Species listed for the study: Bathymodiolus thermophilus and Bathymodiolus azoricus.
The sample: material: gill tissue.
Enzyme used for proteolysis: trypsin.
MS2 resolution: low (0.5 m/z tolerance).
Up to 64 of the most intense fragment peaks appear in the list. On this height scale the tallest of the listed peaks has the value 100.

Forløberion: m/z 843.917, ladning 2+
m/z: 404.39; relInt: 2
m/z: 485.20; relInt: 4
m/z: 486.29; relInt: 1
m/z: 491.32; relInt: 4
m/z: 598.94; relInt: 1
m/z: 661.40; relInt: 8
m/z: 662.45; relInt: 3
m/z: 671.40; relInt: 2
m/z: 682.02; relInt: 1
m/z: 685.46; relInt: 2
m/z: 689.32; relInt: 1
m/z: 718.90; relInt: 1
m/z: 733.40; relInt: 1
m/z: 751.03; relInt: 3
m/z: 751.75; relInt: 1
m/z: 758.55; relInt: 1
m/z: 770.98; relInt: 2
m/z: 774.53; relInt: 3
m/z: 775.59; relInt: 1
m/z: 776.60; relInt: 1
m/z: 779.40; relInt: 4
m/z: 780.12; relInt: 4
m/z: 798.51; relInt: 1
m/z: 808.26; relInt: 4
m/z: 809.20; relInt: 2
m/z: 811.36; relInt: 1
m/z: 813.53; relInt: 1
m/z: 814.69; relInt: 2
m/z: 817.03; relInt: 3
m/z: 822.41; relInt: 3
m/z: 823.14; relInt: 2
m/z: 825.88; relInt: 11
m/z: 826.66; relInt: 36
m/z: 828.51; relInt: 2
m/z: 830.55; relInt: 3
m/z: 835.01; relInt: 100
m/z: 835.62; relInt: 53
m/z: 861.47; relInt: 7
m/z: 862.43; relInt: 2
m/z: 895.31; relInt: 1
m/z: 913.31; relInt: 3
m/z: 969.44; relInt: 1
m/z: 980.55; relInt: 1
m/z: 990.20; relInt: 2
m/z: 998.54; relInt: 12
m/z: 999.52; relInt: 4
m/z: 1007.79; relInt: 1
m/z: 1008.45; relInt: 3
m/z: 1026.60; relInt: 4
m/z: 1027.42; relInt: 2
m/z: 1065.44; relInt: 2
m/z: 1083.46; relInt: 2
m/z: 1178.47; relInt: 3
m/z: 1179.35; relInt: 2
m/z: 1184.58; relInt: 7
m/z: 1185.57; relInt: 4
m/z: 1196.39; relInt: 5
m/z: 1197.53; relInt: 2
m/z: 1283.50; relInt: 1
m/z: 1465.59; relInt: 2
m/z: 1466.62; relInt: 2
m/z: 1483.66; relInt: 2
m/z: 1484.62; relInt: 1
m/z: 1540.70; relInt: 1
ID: EGMNAWHSLGLSTVGK
P(correct): 99%
Mods: none
Calculated monoisotopic mass: 1685.8195 Da
Share of listed intensity explained: 65%
Bonds covered: 8 of 15
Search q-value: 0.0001
Precursor neutral mass: 1685.819 Da
Ions assigned:
m/z: 404.39; relInt: 2; assignment: unknown
m/z: 485.20; relInt: 4; assignment: b5-H2O
m/z: 486.29; relInt: 1; assignment: unknown
m/z: 491.32; relInt: 4; assignment: y5
m/z: 598.94; relInt: 1; assignment: unknown
m/z: 661.40; relInt: 8; assignment: y7
m/z: 662.45; relInt: 3; assignment: y7 13C
m/z: 671.40; relInt: 2; assignment: b6-H2O
m/z: 682.02; relInt: 1; assignment: unknown
m/z: 685.46; relInt: 2; assignment: unknown
m/z: 689.32; relInt: 1; assignment: unknown
m/z: 718.90; relInt: 1; assignment: unknown
m/z: 733.40; relInt: 1; assignment: unknown
m/z: 751.03; relInt: 3; assignment: y14++
m/z: 751.75; relInt: 1; assignment: unknown
m/z: 758.55; relInt: 1; assignment: unknown
m/z: 770.98; relInt: 2; assignment: unknown
m/z: 774.53; relInt: 3; assignment: y8
m/z: 775.59; relInt: 1; assignment: y8 13C
m/z: 776.60; relInt: 1; assignment: unknown
m/z: 779.40; relInt: 4; assignment: y15++
m/z: 780.12; relInt: 4; assignment: unknown
m/z: 798.51; relInt: 1; assignment: unknown
m/z: 808.26; relInt: 4; assignment: b7-H2O
m/z: 809.20; relInt: 2; assignment: unknown
m/z: 811.36; relInt: 1; assignment: unknown
m/z: 813.53; relInt: 1; assignment: unknown
m/z: 814.69; relInt: 2; assignment: unknown
m/z: 817.03; relInt: 3; assignment: unknown
m/z: 822.41; relInt: 3; assignment: unknown
m/z: 823.14; relInt: 2; assignment: unknown
m/z: 825.88; relInt: 11; assignment: unknown
m/z: 826.66; relInt: 36; assignment: b7
m/z: 828.51; relInt: 2; assignment: unknown
m/z: 830.55; relInt: 3; assignment: unknown
m/z: 835.01; relInt: 100; assignment: prec-H2O++
m/z: 835.62; relInt: 53; assignment: unknown
m/z: 861.47; relInt: 7; assignment: y9
m/z: 862.43; relInt: 2; assignment: y9 13C
m/z: 895.31; relInt: 1; assignment: unknown
m/z: 913.31; relInt: 3; assignment: b8
m/z: 969.44; relInt: 1; assignment: unknown
m/z: 980.55; relInt: 1; assignment: unknown
m/z: 990.20; relInt: 2; assignment: unknown
m/z: 998.54; relInt: 12; assignment: y10
m/z: 999.52; relInt: 4; assignment: y10 13C
m/z: 1007.79; relInt: 1; assignment: unknown
m/z: 1008.45; relInt: 3; assignment: b9-H2O
m/z: 1026.60; relInt: 4; assignment: b9
m/z: 1027.42; relInt: 2; assignment: b9 13C
m/z: 1065.44; relInt: 2; assignment: unknown
m/z: 1083.46; relInt: 2; assignment: unknown
m/z: 1178.47; relInt: 3; assignment: b11-H2O
m/z: 1179.35; relInt: 2; assignment: b11-H2O 13C
m/z: 1184.58; relInt: 7; assignment: y11
m/z: 1185.57; relInt: 4; assignment: y11 13C
m/z: 1196.39; relInt: 5; assignment: b11
m/z: 1197.53; relInt: 2; assignment: b11 13C
m/z: 1283.50; relInt: 1; assignment: unknown
m/z: 1465.59; relInt: 2; assignment: unknown
m/z: 1466.62; relInt: 2; assignment: unknown
m/z: 1483.66; relInt: 2; assignment: unknown
m/z: 1484.62; relInt: 1; assignment: unknown
m/z: 1540.70; relInt: 1; assignment: unknown